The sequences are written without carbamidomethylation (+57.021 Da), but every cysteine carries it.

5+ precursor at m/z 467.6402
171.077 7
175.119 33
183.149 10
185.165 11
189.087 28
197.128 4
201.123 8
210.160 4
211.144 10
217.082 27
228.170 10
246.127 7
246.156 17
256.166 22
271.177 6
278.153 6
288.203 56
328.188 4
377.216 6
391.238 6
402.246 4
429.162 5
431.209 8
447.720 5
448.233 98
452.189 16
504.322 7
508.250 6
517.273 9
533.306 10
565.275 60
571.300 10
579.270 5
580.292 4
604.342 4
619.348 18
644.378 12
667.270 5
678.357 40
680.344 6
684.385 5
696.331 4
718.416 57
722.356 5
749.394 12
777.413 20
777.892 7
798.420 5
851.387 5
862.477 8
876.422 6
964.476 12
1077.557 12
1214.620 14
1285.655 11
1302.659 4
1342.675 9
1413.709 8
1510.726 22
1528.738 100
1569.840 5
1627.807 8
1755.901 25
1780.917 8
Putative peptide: KVPESDHTIALIHAGADMCLR
Confidence in the match: very likely, 90%
Modifications: only the fixed ones
Precursor mass error: +1.1 ppm
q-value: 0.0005
Organism: Nematostella vectensis
Precursor neutral mass: 2333.165 Da
Order not fixed by the main ion series: K1-V2, P3-T8, I9-G15, A16-D17
Fragment annotation: 448.233: y3, 288.203: y2, 175.119: y1, 1755.901: b17, 211.144: b2-NH3, 228.170: b2, 431.209: y3-NH3, 876.422: b8-H2O, 271.177: y2-NH3, 429.162: int PESD, 579.270: y4, 1569.840: b15, 447.720: b8 2+, 667.270: int PESDHT, 210.160: b2-H2O

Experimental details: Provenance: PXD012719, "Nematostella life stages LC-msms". The specimen is from Nematostella vectensis. Enzyme: trypsin. Instrument used: Q Exactive. The software merged each recognised isotope cluster into one peak at charge 1.